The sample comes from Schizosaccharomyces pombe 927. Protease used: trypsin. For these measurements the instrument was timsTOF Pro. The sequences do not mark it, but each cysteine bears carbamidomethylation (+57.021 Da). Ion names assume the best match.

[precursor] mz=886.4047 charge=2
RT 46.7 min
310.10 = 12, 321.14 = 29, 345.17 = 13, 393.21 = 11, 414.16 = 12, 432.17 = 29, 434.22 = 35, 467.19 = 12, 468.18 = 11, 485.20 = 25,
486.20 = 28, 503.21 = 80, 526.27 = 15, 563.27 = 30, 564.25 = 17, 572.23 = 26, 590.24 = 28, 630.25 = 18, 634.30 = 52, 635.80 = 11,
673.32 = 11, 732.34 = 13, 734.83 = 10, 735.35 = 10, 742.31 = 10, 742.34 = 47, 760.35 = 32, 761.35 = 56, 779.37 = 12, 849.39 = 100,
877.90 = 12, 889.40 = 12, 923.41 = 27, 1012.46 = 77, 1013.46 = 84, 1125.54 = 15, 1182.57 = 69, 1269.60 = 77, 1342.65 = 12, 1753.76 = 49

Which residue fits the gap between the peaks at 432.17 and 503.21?
Taking the difference yields 71.04, in agreement with alanine (A), residue mass 71.04.

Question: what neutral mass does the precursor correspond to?
The m/z less the proton mass (1.00728), all multiplied by 2, is 1770.795 Da.

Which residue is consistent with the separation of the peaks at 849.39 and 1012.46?
The two peaks differ by 163.07; this matches tyrosine (Y), residue mass 163.06.

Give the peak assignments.
434.22 = y4, 563.27 = y5 +E, 634.30 = y6 +A, 849.39 = y8 +SQ, 1012.46 = y9 +Y, 1125.54 = y10 +I, 1182.57 = y11 +G, 1269.60 = y12 +S, 432.17 = b4, 503.21 = b5 +A, 590.24 = b6 +S, 760.35 = b8 +GI, 923.41 = b9 +Y, 345.17 = y3-H2O, 414.16 = b4-H2O, 485.20 = b5-H2O, 572.23 = b6-H2O, 630.25 = b7-NH3, 742.34 = b8-H2O, 877.90 = prec-NH3++, 1013.46 = y9 iso1

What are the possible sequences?
SESQASGIYSQAEAESK
Chance of being right: 99%

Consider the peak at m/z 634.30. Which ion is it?
mz=634.30; ion=y6; description=the last 6 residues (AEAESK), charge 1+

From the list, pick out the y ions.
y4, y5, y6, y8, y9, y10, y11 and y12.

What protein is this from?
V-type proton ATPase subunit G (vma10, O74174), residues 59 to 75.

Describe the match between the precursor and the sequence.
The mass error is +2.3 ppm, as the calculated m/z is 886.4027.